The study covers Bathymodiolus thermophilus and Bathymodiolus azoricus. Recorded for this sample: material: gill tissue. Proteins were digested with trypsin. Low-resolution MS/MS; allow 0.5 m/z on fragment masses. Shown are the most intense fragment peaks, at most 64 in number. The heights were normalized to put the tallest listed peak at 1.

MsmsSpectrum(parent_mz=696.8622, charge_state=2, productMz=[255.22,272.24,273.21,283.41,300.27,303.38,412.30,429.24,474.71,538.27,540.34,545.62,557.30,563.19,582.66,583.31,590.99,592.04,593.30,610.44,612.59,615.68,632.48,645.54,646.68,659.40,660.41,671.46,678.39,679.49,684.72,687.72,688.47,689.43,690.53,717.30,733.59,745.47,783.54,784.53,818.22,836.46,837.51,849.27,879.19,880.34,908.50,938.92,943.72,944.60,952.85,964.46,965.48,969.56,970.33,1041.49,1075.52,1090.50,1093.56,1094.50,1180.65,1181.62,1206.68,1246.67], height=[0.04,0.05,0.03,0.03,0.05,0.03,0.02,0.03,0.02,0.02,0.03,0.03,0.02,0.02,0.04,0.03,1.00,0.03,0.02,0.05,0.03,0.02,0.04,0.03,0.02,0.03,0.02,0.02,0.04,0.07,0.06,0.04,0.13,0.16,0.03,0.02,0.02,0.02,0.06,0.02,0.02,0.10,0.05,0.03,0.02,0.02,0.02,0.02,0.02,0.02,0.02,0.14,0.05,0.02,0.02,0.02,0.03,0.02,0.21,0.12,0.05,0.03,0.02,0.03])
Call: WLEQFGSIEGVK - 99%
Modifications: none | Formula: C65H97N15O19 | Theoretical neutral mass: 1391.7085 Da | Share of listed intensity explained: 34% | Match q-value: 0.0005 | Neutral mass: 1391.710 Da | Residues the ladder does not order: S7-E9, G10-V11
Assigned peaks:
1093.56 y10
689.43 y7
964.46 y9
1094.50 y10 13C
836.46 y8
272.24 a2
300.27 b2
837.51 y8 13C
965.48 y9 13C
632.48 y6
540.34 b4-NH3
429.24 b3
1075.52 y10-H2O
690.53 y7 13C
1246.67 b11
1206.68 y11
557.30 b4
1090.50 b9